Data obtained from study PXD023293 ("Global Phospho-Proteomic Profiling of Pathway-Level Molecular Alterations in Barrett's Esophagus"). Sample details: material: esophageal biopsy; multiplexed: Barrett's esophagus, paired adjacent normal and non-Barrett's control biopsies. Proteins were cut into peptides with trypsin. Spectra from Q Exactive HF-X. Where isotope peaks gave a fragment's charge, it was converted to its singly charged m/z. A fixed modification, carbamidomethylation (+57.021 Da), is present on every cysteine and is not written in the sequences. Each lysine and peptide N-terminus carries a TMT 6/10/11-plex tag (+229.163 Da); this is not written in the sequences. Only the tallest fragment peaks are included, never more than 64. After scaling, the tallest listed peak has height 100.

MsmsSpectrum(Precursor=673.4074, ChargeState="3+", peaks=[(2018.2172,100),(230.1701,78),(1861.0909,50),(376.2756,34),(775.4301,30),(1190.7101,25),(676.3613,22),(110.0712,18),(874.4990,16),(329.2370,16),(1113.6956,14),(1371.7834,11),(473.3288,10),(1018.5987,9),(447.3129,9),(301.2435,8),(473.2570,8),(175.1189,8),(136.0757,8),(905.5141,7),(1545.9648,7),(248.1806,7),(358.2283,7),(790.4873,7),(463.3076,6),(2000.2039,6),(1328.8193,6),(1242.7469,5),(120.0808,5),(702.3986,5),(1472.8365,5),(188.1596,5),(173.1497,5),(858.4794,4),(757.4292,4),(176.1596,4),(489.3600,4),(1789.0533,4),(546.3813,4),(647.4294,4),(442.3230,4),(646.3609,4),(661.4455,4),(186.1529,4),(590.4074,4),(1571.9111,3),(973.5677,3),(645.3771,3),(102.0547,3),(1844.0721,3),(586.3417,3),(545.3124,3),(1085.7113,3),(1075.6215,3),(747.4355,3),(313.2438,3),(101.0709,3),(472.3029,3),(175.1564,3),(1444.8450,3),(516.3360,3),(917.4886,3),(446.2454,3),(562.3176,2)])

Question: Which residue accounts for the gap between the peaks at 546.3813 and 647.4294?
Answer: The two peaks differ by 101.0481; this matches threonine (T), residue mass 101.0477.

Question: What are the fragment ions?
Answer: 376.2756: y1 +K, 447.3129: y2 +A, 546.3813: y3 +V, 647.4294: y4 +T, 905.5141: y6 +EE, 1018.5987: y7 +L, 1075.6215: y8 +G, 1545.9648: y10 +LK, 358.2283: b1 +Q, 473.2570: b2 +D, 586.3417: b3 +L, 472.3029: b4++ +K, 1113.6956: b6 +GL, 1242.7469: b7 +E, 1371.7834: b8 +E, 1472.8365: b9 +T, 1571.9111: b10 +V, 1085.7113: a6, 1444.8450: a9, 2018.2172: precursor, 101.0709: imm Q, 102.0547: imm E, 230.1701: intact tag

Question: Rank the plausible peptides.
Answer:
#1 QDLKGLEETVAK 99%

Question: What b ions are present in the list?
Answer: b1, b2, b3, b4, b6, b7, b8, b9 and b10.

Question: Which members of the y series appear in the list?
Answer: y1, y2, y3, y4, y6, y7, y8 and y10.

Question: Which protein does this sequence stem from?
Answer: Kinesin-1 heavy chain (KIF5B, P33176), residues 780 to 791.